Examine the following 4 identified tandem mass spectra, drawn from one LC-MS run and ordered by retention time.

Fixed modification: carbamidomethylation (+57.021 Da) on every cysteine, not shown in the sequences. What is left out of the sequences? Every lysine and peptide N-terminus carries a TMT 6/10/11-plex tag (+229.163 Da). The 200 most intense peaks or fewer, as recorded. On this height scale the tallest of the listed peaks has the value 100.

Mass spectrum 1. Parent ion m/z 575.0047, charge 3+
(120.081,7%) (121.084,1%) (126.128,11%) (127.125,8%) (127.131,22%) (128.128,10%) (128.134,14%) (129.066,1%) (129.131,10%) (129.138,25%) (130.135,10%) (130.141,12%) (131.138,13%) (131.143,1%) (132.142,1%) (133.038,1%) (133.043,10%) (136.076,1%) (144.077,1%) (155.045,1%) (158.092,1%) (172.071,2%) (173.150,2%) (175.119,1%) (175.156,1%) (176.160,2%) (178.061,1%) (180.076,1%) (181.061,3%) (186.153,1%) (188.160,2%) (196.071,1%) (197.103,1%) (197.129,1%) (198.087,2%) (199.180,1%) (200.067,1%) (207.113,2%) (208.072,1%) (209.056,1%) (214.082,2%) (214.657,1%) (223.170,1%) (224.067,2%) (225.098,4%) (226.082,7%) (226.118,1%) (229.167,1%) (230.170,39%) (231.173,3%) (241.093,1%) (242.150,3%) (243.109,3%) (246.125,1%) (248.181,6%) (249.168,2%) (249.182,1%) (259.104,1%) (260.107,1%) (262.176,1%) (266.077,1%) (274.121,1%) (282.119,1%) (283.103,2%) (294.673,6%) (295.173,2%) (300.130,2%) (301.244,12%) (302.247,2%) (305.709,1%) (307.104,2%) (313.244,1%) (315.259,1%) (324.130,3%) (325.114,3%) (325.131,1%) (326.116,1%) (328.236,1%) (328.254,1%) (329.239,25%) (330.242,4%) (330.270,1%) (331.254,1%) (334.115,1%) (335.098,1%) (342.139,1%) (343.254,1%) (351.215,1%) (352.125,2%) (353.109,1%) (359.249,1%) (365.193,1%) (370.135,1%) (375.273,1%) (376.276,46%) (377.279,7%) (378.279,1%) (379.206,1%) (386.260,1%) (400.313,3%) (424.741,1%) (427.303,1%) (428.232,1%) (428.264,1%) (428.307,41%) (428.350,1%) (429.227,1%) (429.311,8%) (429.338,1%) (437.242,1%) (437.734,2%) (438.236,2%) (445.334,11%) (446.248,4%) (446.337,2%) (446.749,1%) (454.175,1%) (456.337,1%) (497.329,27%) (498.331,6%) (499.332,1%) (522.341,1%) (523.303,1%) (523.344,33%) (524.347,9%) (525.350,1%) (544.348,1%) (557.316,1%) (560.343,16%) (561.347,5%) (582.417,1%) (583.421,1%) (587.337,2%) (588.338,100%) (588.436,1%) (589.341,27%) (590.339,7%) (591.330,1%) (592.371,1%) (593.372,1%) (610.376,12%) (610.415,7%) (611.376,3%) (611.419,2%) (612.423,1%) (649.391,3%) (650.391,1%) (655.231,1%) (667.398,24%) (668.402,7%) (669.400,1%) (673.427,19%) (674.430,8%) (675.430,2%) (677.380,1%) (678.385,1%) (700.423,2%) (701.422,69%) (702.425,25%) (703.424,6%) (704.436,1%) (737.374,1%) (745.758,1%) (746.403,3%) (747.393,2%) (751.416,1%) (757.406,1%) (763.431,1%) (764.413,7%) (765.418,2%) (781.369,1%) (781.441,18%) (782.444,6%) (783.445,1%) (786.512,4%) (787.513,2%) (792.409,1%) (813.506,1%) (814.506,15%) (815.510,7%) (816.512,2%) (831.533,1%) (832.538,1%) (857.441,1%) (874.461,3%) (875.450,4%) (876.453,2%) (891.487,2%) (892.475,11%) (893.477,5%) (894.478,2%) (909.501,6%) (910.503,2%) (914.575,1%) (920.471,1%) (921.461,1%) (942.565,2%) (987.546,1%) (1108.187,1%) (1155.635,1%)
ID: VVCLIQNGSFK (99%)
PTMs: only the fixed ones
Annotated peaks: 588.338 [b3], 701.422 [b4], 376.276 [y1], 428.307 [b2], 230.170 [whole tag], 523.344 [y2], 589.341 [b3 isotope], 129.138 [reporter], 702.425 [b4 isotope], 329.239 [b1], 667.398 [y4], 127.131 [reporter], 673.427 [a4], 781.441 [y5], 560.343 [a3], 814.506 [b5], 128.134 [reporter], 131.138 [reporter], 610.376 [y3], 130.141 [reporter], 301.244 [a1], 892.475 [y6-NH3], 126.128 [reporter], 129.131 [reporter], 133.043 [C(cam) immonium], 130.135 [reporter], 128.128 [reporter], 524.347 [y2 isotope], 674.430 [a4 isotope], 127.125 [reporter], 429.311 [b2 isotope], 377.279 [y1 isotope], 815.510 [b5 isotope], 120.081 [F immonium], 590.339 [b3 2nd isotope], 764.413 [y5-NH3], 668.402 [y4 isotope], 782.444 [y5 isotope], 703.424 [b4 2nd isotope], 909.501 [y6], 893.477 [y6-NH3 isotope], 561.347 [a3 isotope], 786.512 [a5], 330.242 [b1 isotope], 446.248 [y6-H2O++], 231.173 [whole tag isotope], 400.313 [a2], 611.376 [y3 isotope], 243.109 [QN internal], 649.391 [y4-H2O], 242.150 [IQ internal], 765.418 [y5-NH3 isotope], 172.071 [NG internal], 787.513 [a5 isotope], 910.503 [y6 isotope], 942.565 [b6], 816.512 [b5 2nd isotope], 891.487 [y6-H2O], 894.478 [y6-NH3 2nd isotope], 675.430 [a4 2nd isotope], 300.130 [QNG internal], 302.247 [a1 isotope], 525.350 [y2 2nd isotope], 763.431 [y5-H2O], 446.749 [y6-H2O++ isotope], 783.445 [y5 2nd isotope], 241.093 [NGS-H2O internal], 246.125 [CL-CO internal], 669.400 [y4 2nd isotope], 144.077 [NG-CO internal], 259.104 [NGS internal], 262.176 [y2++], 131.143 [reporter], 378.279 [y1 2nd isotope], 592.371 [y3-H2O], 274.121 [CL internal], 359.249 [y1-NH3], 914.575 [a6], 121.084 [F immonium isotope], 260.107 [VC internal], 650.391 [y4-H2O isotope], 132.142 [reporter isotope]

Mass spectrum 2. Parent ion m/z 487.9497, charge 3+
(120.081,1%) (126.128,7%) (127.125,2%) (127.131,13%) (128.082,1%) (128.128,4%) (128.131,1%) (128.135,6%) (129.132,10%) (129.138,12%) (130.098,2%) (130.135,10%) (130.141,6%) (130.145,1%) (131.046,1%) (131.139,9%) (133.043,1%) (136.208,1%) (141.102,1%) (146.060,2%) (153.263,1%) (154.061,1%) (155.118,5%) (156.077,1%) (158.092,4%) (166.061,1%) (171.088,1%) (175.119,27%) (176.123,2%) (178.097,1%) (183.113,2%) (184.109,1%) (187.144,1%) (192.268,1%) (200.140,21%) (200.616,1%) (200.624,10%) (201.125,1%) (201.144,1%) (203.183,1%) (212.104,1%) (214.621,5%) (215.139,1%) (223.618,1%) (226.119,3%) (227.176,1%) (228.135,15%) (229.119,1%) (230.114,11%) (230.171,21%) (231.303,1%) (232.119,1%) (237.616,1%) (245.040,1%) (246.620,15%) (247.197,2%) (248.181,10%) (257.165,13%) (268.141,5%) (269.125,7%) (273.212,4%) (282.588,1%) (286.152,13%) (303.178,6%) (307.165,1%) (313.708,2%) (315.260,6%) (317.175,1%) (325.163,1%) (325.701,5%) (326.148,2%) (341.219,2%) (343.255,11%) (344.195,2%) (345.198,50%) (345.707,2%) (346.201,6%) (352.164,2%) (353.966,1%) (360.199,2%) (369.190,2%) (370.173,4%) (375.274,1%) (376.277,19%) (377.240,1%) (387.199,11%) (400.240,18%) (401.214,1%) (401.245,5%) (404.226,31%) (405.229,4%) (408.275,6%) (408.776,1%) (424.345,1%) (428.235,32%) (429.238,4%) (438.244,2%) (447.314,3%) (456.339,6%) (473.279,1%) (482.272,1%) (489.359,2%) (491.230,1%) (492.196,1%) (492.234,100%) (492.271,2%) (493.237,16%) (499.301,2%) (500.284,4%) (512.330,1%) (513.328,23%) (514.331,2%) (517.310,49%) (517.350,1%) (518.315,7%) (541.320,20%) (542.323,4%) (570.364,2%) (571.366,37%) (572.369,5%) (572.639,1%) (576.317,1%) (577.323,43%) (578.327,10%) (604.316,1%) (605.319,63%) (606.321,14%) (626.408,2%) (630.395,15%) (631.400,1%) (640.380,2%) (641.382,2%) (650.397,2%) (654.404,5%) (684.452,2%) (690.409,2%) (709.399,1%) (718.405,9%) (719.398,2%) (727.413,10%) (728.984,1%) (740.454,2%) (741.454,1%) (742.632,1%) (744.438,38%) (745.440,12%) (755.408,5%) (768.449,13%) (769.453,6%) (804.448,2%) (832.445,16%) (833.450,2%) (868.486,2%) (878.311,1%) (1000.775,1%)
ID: DM(ox)LINILTQR (99%)
PTMs: oxidation on M2
Annotated peaks: 492.234 [b2], 605.319 [b3], 345.198 [b1], 517.310 [y4], 577.323 [a3], 744.438 [y6], 428.235 [b2-CH4SO], 404.226 [y3], 175.119 [y1], 200.140 [IN-CO internal], 230.171 [whole tag], 541.320 [b3-CH4SO], 832.445 [b5], 493.237 [b2 isotope], 228.135 [IN internal], 630.395 [y5], 606.321 [b3 isotope], 286.152 [y2-NH3], 127.131 [reporter], 768.449 [b5-CH4SO], 129.138 [reporter], 745.440 [y6 isotope], 387.199 [y3-NH3], 230.114 [TQ internal], 130.135 [reporter], 727.413 [y6-NH3], 129.132 [reporter], 578.327 [a3 isotope], 718.405 [b4], 131.139 [reporter], 518.315 [y4 isotope], 126.128 [reporter], 303.178 [y2], 130.141 [reporter], 769.453 [b5-CH4SO isotope], 346.201 [b1 isotope], 128.135 [reporter], 654.404 [b4-CH4SO], 128.128 [reporter], 158.092 [y1-NH3], 500.284 [y4-NH3], 429.238 [b2-CH4SO isotope], 542.323 [b3-CH4SO isotope], 405.229 [y3 isotope], 341.219 [LIN internal], 499.301 [y4-H2O], 804.448 [a5], 127.125 [reporter], 690.409 [a4], 833.450 [b5 isotope], 176.123 [y1 isotope], 215.139 [LT internal], 482.272 [prec-NH3+++], 631.400 [y5 isotope], 227.176 [LI internal], 212.104 [TQ-H2O internal], 187.144 [LT-CO internal], 130.145 [reporter], 128.131 [reporter]

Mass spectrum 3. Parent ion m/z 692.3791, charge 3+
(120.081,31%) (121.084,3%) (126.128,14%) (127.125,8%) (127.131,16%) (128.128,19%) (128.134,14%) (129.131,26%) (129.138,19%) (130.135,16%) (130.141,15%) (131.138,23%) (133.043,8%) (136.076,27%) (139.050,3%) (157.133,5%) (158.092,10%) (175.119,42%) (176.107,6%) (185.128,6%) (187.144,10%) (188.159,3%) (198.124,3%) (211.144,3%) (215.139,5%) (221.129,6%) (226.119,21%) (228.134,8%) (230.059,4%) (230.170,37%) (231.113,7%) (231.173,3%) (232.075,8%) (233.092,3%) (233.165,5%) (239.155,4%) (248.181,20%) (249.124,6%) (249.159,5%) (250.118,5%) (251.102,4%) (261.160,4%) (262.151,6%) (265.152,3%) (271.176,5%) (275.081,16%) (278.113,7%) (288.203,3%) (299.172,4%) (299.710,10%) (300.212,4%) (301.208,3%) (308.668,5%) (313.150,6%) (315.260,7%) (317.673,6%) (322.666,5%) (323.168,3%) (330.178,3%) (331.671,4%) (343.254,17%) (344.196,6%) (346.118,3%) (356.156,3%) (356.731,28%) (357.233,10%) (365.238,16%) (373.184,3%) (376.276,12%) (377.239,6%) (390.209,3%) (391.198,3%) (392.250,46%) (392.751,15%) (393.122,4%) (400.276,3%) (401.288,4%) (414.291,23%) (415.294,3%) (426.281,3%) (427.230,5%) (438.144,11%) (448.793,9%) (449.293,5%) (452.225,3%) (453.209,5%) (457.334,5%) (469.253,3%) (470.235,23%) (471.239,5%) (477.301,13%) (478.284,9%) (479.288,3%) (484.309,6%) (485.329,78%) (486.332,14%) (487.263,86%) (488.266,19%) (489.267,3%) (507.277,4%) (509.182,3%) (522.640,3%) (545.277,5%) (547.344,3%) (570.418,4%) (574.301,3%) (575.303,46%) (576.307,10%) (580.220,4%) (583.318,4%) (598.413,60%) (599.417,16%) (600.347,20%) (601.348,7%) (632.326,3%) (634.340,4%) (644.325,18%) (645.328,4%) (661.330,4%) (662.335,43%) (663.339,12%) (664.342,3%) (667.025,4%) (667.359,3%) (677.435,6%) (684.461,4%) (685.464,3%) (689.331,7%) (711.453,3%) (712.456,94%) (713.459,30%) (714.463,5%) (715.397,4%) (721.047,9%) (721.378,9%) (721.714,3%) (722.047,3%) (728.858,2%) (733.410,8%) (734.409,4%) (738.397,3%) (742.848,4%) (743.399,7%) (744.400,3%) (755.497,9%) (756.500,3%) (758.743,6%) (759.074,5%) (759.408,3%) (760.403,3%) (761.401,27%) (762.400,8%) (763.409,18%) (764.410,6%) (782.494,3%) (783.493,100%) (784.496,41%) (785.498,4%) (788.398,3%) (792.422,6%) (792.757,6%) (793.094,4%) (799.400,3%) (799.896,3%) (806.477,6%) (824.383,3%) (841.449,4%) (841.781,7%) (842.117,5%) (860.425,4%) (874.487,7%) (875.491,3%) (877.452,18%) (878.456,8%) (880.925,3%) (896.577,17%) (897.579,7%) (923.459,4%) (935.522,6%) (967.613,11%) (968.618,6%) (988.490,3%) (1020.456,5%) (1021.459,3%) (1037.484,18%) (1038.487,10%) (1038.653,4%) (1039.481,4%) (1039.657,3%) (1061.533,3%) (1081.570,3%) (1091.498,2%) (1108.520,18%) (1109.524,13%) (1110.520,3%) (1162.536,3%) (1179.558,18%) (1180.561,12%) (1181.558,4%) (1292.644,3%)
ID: IAALNALAACNYLPQSR (99%)
PTMs: only the fixed ones
Annotated peaks: 783.493 [b6], 712.456 [b5], 487.263 [y4], 485.329 [b3], 598.413 [b4], 175.119 [y1], 784.496 [b6 isotope], 230.170 [whole tag], 713.459 [b5 isotope], 136.076 [Y immonium], 129.131 [reporter], 131.138 [reporter], 414.291 [b2], 470.235 [y4-NH3], 226.119 [PQ internal], 600.347 [y5], 488.266 [y4 isotope], 129.138 [reporter], 128.128 [reporter], 1179.558 [y10], 1037.484 [y8], 877.452 [y7], 1108.520 [y9], 763.409 [y6], 343.254 [b1], 896.577 [b7], 127.131 [reporter], 275.081 [CN internal], 130.135 [reporter], 599.417 [b4 isotope], 130.141 [reporter], 128.134 [reporter], 486.332 [b3 isotope], 126.128 [reporter], 1109.524 [y9 isotope], 1180.561 [y10 isotope], 967.613 [b8], 438.144 [CNY internal], 1038.487 [y8 isotope], 158.092 [y1-NH3], 755.497 [a6], 133.043 [C(cam) immonium], 232.075 [AC internal], 127.125 [reporter], 228.134 [LN internal], 878.456 [y7 isotope], 315.260 [a1], 897.579 [b7 isotope], 278.113 [NY internal], 601.348 [y5 isotope], 262.151 [y2], 185.128 [AL internal], 764.410 [y6 isotope], 968.618 [b8 isotope], 313.150 [PQS internal], 471.239 [y4-NH3 isotope], 714.463 [b5 2nd isotope], 250.118 [NY-CO internal], 157.133 [AL-CO internal], 1020.456 [y8-NH3], 457.334 [a3], 1181.558 [y10 2nd isotope], 785.498 [b6 2nd isotope], 1038.653 [b9], 860.425 [y7-NH3], 299.172 [ALN internal], 583.318 [y5-NH3], 570.418 [a4], 684.461 [a5], 415.294 [b2 isotope], 469.253 [y4-H2O], 390.209 [y3], 1110.520 [y9 2nd isotope], 346.118 [ACN internal], 198.124 [PQ-CO internal], 509.182 [ACNY internal], 1162.536 [y10-NH3], 231.173 [whole tag isotope], 373.184 [y3-NH3], 1292.644 [y11], 391.198 [NYL internal], 756.500 [a6 isotope], 1039.657 [b9 isotope], 489.267 [y4 2nd isotope], 685.464 [a5 isotope], 1021.459 [y8-NH3 isotope], 211.144 [LP internal], 1091.498 [y9-NH3]

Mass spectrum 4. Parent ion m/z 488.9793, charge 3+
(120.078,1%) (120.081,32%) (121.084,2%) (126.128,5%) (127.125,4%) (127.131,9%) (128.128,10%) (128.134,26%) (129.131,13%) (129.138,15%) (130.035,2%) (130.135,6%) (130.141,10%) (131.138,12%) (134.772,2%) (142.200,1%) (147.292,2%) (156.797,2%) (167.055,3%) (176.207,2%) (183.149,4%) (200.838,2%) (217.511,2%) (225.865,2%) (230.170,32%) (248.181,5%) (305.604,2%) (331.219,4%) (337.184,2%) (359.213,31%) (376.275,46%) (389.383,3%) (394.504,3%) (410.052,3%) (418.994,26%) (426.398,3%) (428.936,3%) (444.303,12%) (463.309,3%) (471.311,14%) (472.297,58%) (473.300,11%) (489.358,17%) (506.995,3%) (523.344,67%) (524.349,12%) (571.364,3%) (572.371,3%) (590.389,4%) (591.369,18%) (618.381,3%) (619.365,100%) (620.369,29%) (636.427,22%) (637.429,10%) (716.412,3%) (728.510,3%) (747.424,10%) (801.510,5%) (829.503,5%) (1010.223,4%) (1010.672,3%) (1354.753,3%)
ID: ELFPLLFK (99%)
PTMs: only the fixed ones
Annotated peaks: 619.365 [b3], 523.344 [y2], 472.297 [b2], 376.275 [y1], 230.170 [whole tag], 120.081 [F immonium], 359.213 [b1], 620.369 [b3 isotope], 128.134 [reporter], 636.427 [y3], 591.369 [a3], 129.138 [reporter], 129.131 [reporter], 131.138 [reporter], 524.349 [y2 isotope], 444.303 [a2], 473.300 [b2 isotope], 128.128 [reporter], 637.429 [y3 isotope], 130.141 [reporter], 127.131 [reporter], 130.135 [reporter], 126.128 [reporter], 829.503 [b5], 801.510 [a5], 127.125 [reporter], 331.219 [a1], 716.412 [b4], 121.084 [F immonium isotope]

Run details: Derived from Homo sapiens. Conditions of this sample: material: lung tissue; clinical group: never-smoker lung adenocarcinoma without EGFR or ALK alteration; extract: tryptic peptides, high-pH reversed-phase fraction, global proteome; fraction: 4. Digestion protease: trypsin. Instrument and fragmentation method: Q Exactive, HCD.